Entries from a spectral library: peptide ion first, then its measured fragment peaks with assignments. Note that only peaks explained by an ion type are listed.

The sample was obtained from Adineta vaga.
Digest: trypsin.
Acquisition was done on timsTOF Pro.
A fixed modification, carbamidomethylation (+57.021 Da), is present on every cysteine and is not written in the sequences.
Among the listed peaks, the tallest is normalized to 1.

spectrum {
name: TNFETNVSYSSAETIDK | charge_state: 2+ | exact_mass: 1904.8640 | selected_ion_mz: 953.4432
peak|Mass|Height|label
1|476.269|0.19|y4
2|492.205|0.32|b4
3|575.243|0.17|b5-H2O
4|591.281|1.00|y11-H2O²⁺
5|593.257|0.44|b5
6|707.304|0.18|b6
7|763.396|0.31|y7
8|789.347|0.17|b7-NH3
9|806.370|0.63|b7
10|845.883|0.13|y15²⁺
11|850.421|0.38|y8
12|944.440|0.15|precursor-H2O²⁺
13|1013.488|0.19|y9
14|1100.517|0.74|y10
15|1199.570|0.23|y11
16|1313.614|0.15|y12
}
How sure: 99%

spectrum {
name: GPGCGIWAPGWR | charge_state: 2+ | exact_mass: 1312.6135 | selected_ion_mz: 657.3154
peak|Mass|Height|label
1|372.132|0.13|b4
2|418.225|0.04|y3
3|429.158|0.08|b5
4|485.217|0.07|internal PGCGI
5|498.248|0.11|y4-NH3
6|514.245|0.36|a6
7|515.270|0.61|y4
8|524.232|0.03|b6-H2O
9|542.239|0.16|b6
10|551.771|0.03|y9²⁺
11|569.292|0.05|y5-NH3
12|586.311|0.36|y5
13|628.807|0.11|y11²⁺
14|648.307|0.05|precursor-H2O²⁺
15|648.814|0.07|precursor-NH3²⁺
16|728.316|0.13|b7
17|771.360|0.06|a8
18|772.392|1.00|y6
19|799.355|0.13|b8
20|885.476|0.08|y7
21|886.478|0.08|y7+i
22|942.495|0.40|y8
23|1102.528|0.05|y9
24|1159.545|0.13|y10
}
How sure: 99%